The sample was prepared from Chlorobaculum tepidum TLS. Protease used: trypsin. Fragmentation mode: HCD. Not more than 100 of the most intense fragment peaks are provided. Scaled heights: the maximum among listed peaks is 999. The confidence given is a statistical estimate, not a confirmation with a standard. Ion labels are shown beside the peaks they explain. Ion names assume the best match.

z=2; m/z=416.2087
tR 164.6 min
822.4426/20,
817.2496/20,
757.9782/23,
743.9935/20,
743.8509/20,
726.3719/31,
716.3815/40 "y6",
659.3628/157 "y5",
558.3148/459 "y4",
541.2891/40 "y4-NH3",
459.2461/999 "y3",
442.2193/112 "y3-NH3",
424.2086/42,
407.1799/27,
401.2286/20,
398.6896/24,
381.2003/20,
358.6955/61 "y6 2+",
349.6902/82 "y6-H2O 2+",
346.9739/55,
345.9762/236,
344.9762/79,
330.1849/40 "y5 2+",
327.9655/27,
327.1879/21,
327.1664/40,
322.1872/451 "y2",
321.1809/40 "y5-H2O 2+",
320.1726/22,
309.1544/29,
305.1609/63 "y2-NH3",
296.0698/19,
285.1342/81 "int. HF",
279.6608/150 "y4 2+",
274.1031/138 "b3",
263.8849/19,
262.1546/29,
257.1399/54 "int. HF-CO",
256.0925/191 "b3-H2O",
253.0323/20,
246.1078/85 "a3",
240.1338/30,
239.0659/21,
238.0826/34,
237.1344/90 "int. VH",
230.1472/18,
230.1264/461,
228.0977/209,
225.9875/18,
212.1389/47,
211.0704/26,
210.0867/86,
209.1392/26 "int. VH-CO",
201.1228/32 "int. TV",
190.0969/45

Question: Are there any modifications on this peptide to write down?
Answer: No, there is none to report.

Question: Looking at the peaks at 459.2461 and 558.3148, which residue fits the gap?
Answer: Here the gap is 99.0687, a match for valine (V) with its residue mass of 99.0684.

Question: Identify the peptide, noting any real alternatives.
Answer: DGTVHFR
Confidence in the match: very high
Other possibilities: -

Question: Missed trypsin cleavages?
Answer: None were missed.

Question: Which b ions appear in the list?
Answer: b3.

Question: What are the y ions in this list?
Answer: y2, y3, y4, y5 and y6.